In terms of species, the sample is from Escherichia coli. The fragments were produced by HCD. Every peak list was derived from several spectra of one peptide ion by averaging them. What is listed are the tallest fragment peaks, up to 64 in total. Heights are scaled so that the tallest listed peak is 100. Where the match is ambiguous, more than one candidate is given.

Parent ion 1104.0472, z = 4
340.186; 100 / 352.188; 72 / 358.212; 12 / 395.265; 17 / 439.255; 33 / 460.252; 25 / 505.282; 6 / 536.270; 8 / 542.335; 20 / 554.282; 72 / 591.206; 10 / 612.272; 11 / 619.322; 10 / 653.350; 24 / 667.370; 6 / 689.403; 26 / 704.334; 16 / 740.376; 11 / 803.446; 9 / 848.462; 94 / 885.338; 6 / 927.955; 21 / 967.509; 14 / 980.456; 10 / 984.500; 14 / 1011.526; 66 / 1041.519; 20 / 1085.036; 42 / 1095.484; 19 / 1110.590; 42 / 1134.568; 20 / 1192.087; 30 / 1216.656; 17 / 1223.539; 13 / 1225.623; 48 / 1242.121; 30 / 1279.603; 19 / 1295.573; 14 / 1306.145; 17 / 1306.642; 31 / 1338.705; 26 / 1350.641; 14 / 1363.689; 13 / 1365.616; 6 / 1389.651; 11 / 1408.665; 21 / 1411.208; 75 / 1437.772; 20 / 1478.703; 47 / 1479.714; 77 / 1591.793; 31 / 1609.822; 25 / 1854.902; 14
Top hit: IAPIFFN(+0.98)TMEDAGALPIEVDVSNLNMGDVIDVYPYKGEVR
Match confidence: 80%
Lower-ranked matches: IAPIFFNTMEDAGALPIEVDVSN(+0.98)LNMGDVIDVYPYKGEVR (15%)
Protein match: Aconitate hydratase B (acnB, P36683)
Peak annotations (first sequence): 460.252 [y4], 848.462 [y7 +PYK], 1011.526 [y8 +Y], 1110.590 [y9 +V], 1225.623 [y10 +D], 1338.705 [y11 +I], 1437.772 [y12 +V], 1609.822 [y14 +GD], 1854.902 [y16 +NM], 927.955 [y16++], 984.500 [y17++ +L], 1041.519 [y18++ +N], 1085.036 [y19++ +S], 1134.568 [y20++ +V], 1192.087 [y21++ +D], 1306.145 [y23++ +EV], 1411.208 [y25++ +PI], 395.265 [b4], 542.335 [b5 +F], 689.403 [b6 +F], 340.186 [internal PIE], 358.212 [internal PIF], 439.255 [internal PIEV], 505.282 [internal PIFF], 554.282 [internal PIEVD], 653.350 [internal PIEVDV], 1306.642 [y23++ isotope]